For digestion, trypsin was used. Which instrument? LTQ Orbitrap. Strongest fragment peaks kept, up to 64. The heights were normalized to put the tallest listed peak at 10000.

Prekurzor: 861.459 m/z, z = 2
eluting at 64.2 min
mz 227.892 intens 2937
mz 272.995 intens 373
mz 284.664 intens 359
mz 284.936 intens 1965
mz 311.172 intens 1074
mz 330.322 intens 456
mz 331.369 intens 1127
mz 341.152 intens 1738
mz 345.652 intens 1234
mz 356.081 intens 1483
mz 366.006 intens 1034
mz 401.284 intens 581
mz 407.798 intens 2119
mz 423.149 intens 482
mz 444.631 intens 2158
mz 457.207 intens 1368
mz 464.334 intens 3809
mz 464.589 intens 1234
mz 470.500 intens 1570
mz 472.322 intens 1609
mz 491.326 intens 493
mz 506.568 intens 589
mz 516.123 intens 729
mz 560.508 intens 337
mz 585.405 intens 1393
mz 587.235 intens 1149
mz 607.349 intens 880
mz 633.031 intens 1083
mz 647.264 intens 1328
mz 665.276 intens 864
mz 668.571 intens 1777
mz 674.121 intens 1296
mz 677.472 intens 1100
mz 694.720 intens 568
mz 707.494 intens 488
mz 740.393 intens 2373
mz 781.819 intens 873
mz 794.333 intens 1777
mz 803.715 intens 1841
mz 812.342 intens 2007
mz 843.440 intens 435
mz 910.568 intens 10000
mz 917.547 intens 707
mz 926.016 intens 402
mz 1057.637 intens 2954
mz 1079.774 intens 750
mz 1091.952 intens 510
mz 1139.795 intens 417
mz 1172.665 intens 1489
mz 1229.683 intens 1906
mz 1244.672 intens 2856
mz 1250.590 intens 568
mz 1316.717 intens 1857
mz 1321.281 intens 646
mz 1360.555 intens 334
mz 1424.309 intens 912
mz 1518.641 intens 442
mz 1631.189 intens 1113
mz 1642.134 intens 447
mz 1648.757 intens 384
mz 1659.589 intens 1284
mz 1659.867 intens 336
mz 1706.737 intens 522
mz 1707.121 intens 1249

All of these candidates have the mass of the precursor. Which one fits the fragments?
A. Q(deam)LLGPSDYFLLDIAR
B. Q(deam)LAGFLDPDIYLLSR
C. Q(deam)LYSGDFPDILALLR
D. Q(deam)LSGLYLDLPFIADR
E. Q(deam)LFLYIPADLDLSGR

C.

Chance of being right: 99%
Annotation:
- y3, 401.284
- internal-YSGD, 423.149
- y4, 472.322
- y5, 585.405
- b6-H2O, 647.264
- b6, 665.276
- y13 2+, 740.393
- b7-H2O, 794.333
- b7, 812.342
- y8, 910.568
- y9, 1057.637
- y10, 1172.665
- y11, 1229.683
- b11, 1250.590
- y12, 1316.717